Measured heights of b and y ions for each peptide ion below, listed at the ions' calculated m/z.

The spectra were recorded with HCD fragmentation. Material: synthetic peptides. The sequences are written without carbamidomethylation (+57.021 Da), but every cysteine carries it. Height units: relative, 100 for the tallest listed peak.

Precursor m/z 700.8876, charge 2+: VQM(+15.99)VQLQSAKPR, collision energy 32
    1173.641   39 "y10"
    1026.605   65 "y9"
    927.537   100 "y8"
    799.478   73 "y7"
    715.381   9 "b6"
    686.394   65 "y6"
    651.353   29 "y11^2"
    602.297   9 "b5"
    587.324   23 "y10^2"
    565.305   4 "b10^2"
    558.336   46 "y5"
    474.238   15 "b4"
    471.304   12 "y4"
    464.272   4 "y8^2"
    400.267   18 "y3"
    375.170   68 "b3"
    272.172   67 "y2"
    228.134   82 "b2"
    175.119   11 "y1"

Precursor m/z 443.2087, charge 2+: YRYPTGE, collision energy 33
    738.357   49 "b6"
    722.347   12 "y6"
    681.336   59 "b5"
    580.288   3 "b4"
    566.246   6 "y5"
    483.235   100 "b3"
    403.182   14 "y4"
    320.172   75 "b2"
    306.130   7 "y3"
    205.082   88 "y2"
    148.060   96 "y1"

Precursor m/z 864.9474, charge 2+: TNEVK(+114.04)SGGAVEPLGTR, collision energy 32
    1384.754   12 "y13"
    1285.686   46 "y12"
    1043.548   100 "y11"
    956.516   38 "y10"
    899.495   16 "y9"
    842.473   9 "y8"
    773.379   4 "b6"
    771.436   12 "y7"
    692.881   9 "y13^2"
    686.347   6 "b5"
    672.367   15 "y6"
    643.347   7 "y12^2"
    543.325   42 "y5"
    444.209   10 "b4"
    345.140   48 "b3"
    333.188   8 "y3"
    216.098   19 "b2"
    175.119   4 "y1"

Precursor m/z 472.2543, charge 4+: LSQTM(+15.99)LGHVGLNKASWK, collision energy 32
    1309.738   3 "y12"
    1196.653   7 "y11"
    1139.632   5 "y10"
    1002.573   30 "y9"
    903.505   74 "y8"
    846.483   12 "y7"
    779.414   100 "y14^2"
    733.399   28 "y6"
    728.890   52 "y13^2"
    698.374   3 "b13^2"
    655.372   76 "y12^2"
    634.327   2 "b12^2"
    619.356   18 "y5"
    598.830   86 "y11^2"
    591.642   7 "y16^3"
    580.635   4 "b16^3"
    570.320   38 "y10^2"
    562.631   5 "y15^3"
    520.763   2 "b10^2"
    519.945   22 "y14^3"
    501.790   34 "y9^2"
    491.261   53 "y4"
    486.262   11 "y13^3"
    452.256   25 "y8^2"
    437.251   8 "y12^3"
    430.230   4 "b4"
    423.745   5 "y7^2"
    420.224   41 "y3"
    399.556   5 "y11^3"
    380.549   4 "y10^3"
    367.203   8 "y6^2"
    333.192   30 "y2"
    310.182   11 "y5^2"
    201.123   54 "b2"
    147.113   64 "y1"

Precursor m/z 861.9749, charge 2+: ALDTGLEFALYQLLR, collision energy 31
    1322.747   42 "y11"
    1152.641   100 "y9"
    1023.599   93 "y8"
    876.530   46 "y7"
    805.493   46 "y6"
    692.409   37 "y5"
    571.309   21 "b6"
    529.346   20 "y4"
    458.225   28 "b5"
    401.287   17 "y3"
    300.155   32 "b3"
    288.203   21 "y2"
    185.128   19 "b2"
    175.119   48 "y1"

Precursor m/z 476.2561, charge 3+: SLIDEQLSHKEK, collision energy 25
    741.425   2 "y6"
    670.364   2 "y11^2"
    628.341   3 "y5"
    613.822   100 "y10^2"
    558.277   3 "b5"
    557.280   27 "y9^2"
    499.767   5 "y8^2"
    201.123   14 "b2"
    147.113   2 "y1"

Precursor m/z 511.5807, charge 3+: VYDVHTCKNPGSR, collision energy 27
    1003.467   2 "b8"
    919.441   6 "y8"
    818.394   1 "y7"
    717.333   75 "y12^2"
    636.296   59 "b11^2"
    635.802   100 "y11^2"
    578.288   20 "y10^2"
    559.258   5 "b9^2"
    530.268   7 "y5"
    528.754   14 "y9^2"
    502.237   9 "b8^2"
    460.224   5 "y8^2"
    416.225   22 "y4"
    378.166   5 "b3"
    263.139   9 "b2"
    208.616   3 "y4^2"
    175.119   2 "y1"